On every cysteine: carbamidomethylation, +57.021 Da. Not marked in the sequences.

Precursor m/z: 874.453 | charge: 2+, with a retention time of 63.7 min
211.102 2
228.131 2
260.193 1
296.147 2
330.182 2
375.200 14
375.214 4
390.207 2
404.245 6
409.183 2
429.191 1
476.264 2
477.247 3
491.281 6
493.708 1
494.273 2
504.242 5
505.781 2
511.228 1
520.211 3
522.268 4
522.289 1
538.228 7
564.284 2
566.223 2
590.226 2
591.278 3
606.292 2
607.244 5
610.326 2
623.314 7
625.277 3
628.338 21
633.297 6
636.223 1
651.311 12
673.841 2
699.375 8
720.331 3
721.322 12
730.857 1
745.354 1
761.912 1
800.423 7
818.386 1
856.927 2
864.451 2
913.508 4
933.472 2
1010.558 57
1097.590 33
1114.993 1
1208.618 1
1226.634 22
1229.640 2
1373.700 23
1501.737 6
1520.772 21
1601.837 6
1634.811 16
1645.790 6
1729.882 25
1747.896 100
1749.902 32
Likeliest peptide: INFFESPITAHSGSIK
Confidence: 99%
Chemical formula: C80H122N20O24
Calculated monoisotopic mass: 1746.8941 Da
Matched intensity: 74%
Backbone bonds with an ion: 13 of 15
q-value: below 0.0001
From protein: Complement C3-like (LOC113065133, A0A6P6M5W1)
Residues: 394-409
Annotation: y(2) = 260.193, y(4) = 404.245, y(5) = 491.281, y(6) = 628.338, y(7) = 699.375, y(8) = 800.423, y(9) = 913.508, y(10) = 1010.558, y(10)²⁺ = 505.781, y(11) = 1097.590, y(12) = 1226.634, y(13) = 1373.700, y(14) = 1520.772, y(15) = 1634.811, b(2) = 228.131, b(3) = 375.200, b(4) = 522.268, b(5) = 651.311, y(6)-H2O = 610.326, y(12)-H2O = 1208.618, b(5)-H2O = 633.297, b(6)-H2O = 720.331, b(6)-NH3 = 721.322, a(4) = 494.273, a(5) = 623.314, precursor = 1747.896, int(NFF) = 409.183, int(NFFE) = 538.228

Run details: The digesting enzyme was trypsin. These spectra were measured on timsTOF Pro.